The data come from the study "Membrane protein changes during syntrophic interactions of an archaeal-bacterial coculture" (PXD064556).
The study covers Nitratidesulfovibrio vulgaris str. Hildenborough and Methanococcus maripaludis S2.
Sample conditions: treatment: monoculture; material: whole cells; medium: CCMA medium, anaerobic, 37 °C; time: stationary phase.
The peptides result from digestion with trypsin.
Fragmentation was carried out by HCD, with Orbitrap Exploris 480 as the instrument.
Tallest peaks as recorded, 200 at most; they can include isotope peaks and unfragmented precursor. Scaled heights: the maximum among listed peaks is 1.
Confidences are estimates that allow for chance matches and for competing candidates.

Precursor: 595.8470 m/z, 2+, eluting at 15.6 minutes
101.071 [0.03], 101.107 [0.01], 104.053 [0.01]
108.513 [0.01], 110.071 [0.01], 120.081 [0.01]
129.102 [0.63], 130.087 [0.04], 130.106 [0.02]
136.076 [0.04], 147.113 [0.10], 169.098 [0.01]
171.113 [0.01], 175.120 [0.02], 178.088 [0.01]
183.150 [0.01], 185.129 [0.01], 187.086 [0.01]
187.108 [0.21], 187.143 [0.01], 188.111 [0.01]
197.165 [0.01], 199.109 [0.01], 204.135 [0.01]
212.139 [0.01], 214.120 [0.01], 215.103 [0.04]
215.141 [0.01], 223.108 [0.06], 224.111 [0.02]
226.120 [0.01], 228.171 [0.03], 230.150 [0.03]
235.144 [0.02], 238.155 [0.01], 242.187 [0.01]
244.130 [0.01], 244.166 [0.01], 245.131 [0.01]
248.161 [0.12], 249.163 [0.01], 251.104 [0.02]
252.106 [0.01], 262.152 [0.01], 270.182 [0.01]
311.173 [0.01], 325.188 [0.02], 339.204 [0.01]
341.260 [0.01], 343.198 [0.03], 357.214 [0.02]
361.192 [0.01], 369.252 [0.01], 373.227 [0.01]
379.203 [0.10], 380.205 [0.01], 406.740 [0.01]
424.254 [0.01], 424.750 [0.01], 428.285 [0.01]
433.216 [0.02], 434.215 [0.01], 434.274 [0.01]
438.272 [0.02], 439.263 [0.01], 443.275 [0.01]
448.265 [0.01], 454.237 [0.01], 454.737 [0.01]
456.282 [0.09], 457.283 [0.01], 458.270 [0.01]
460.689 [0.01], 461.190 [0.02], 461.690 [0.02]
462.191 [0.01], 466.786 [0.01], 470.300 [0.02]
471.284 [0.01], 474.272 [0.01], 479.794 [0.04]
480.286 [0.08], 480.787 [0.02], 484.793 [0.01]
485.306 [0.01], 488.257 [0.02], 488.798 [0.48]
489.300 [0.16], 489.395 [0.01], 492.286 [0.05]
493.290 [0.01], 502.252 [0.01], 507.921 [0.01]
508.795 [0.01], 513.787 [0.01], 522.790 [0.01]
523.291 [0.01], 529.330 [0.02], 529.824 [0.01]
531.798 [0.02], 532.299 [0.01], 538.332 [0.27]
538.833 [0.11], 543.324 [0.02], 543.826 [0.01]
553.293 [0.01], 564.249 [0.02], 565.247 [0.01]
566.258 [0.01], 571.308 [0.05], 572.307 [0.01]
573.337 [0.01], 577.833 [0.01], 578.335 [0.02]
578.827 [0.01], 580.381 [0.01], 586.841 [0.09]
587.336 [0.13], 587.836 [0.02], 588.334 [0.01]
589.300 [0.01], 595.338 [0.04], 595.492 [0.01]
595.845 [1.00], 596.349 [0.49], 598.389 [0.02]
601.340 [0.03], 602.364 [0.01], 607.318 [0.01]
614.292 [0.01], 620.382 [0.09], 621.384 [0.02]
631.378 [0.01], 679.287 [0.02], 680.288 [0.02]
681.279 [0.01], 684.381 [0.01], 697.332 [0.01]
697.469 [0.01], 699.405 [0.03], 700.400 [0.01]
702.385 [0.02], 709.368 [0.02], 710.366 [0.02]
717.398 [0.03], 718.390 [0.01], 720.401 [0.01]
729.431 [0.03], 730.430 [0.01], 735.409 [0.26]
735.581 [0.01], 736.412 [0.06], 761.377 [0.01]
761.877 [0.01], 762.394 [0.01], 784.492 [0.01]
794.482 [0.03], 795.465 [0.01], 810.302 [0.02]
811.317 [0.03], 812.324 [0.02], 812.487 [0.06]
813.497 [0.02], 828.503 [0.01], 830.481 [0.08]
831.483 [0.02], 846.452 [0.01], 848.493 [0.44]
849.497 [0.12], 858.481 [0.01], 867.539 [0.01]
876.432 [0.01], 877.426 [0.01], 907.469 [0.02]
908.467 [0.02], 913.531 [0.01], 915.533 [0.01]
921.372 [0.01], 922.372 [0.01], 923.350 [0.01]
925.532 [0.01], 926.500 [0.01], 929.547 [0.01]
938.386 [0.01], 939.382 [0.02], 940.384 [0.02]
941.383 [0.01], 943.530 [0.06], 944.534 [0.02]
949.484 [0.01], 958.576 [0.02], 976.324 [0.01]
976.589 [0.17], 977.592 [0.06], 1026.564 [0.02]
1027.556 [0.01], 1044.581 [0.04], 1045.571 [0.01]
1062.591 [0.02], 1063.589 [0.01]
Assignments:
Imm-K: 101.107
Imm-M: 104.053
y1-H2O: 129.102
y1-NH3: 130.087
y1-H2O iso1: 130.106
y1: 147.113
a2: 187.108
a2 iso1: 188.111
b2: 215.103
int(VK): 228.171
y2-H2O: 230.150
int(KI): 242.187
int(DK): 244.130
int(IM): 245.131
y2: 248.161
y2 iso1: 249.163
b3-H2O: 325.188
b3: 343.198
int(KID): 357.214
y3-H2O: 361.192
int(KIM): 373.227
y3: 379.203
y3 iso1: 380.205
y7²⁺: 424.750
a4: 428.285
b4-H2O: 438.272
b4: 456.282
b4 iso1: 457.283
int(IDKI): 470.300
y4-H2O: 474.272
y8-H2O²⁺: 479.794
y8-NH3²⁺: 480.286
y8-NH3²⁺ iso1: 480.787
int(KIDK): 485.306
int(DKIM): 488.257
y8²⁺: 488.798
y8²⁺ iso1: 489.300
y4: 492.286
y4 iso1: 493.290
b9-H2O²⁺: 513.787
b9²⁺: 522.790
b9²⁺ iso1: 523.291
y9-H2O²⁺: 529.330
y9-NH3²⁺: 529.824
y9²⁺: 538.332
y9²⁺ iso1: 538.833
b5: 571.308
b5 iso1: 572.307
precursor-H2O²⁺: 586.841
precursor-NH3²⁺: 587.336
precursor-NH3²⁺ iso1: 587.836
precursor-NH3²⁺ iso2: 588.334
precursor²⁺: 595.845
precursor²⁺ iso1: 596.349
y5: 620.382
y5 iso1: 621.384
b6: 699.405
y6-H2O: 717.398
y6: 735.409
y6 iso1: 736.412
a7: 784.492
b7-H2O: 794.482
b7-NH3: 795.465
b7: 812.487
b7 iso1: 813.497
y7-H2O: 830.481
y7-H2O iso1: 831.483
y7: 848.493
y7 iso1: 849.497
a8: 915.533
b8-NH3: 926.500
b8: 943.530
b8 iso1: 944.534
y8-H2O: 958.576
y8: 976.589
y8 iso1: 977.592
b9-H2O: 1026.564
b9: 1044.581
Possible identities:
- DVKIDKIMTK, probability 0.99
PTMs: none; Formula: C52H95N13O16S; Monoisotopic mass: 1189.6740 Da; Precursor error: +4.5 ppm; Intensity explained: 82%; Backbone bonds with an ion: 9 of 9; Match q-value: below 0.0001; From protein: CBS domain-containing protein (MMP1016, Q6LYH5); Protein positions: 124-133; Order not fixed by the main ion series: none